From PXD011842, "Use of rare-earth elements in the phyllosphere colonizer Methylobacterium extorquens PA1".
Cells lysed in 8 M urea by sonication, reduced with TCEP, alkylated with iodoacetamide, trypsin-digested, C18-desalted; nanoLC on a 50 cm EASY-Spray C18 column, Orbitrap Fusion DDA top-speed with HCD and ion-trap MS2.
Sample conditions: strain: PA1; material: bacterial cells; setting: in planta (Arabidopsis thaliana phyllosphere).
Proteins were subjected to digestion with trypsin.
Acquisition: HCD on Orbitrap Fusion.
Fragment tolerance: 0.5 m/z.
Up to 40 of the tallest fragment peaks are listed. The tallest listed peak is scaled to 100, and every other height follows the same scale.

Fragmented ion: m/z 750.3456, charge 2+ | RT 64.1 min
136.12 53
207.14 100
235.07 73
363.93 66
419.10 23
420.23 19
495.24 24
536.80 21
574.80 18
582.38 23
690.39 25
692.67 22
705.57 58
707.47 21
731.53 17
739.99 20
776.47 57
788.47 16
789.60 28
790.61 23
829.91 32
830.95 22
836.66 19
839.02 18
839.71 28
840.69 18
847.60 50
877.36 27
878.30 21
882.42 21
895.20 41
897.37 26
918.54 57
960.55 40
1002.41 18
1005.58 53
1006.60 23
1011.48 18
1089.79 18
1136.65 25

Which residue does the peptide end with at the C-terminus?
Lysine, K.

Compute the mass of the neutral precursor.
The value is 1498.677 Da, the product of (m/z − 1.00728) and 2.

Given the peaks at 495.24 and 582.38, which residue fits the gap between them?
The interval measures 87.14 and matches serine (S), residue mass 87.03.

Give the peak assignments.
207.14 [a2], 235.07 [b2], 363.93 [b3], 705.57 [y6], 776.47 [y7], 918.54 [y9], 136.12 [imm(Y)], 1005.58 [y10], 847.60 [y8], 1136.65 [y11], 495.24 [b4], 1006.60 [y10 isotope], 582.38 [b5]

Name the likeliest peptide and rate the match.
AYEMSAAAGLDSWK (99%)

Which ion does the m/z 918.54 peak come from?
The signal at m/z 918.54 corresponds to y9, namely the last 9 residues (AAAGLDSWK), charge 1+.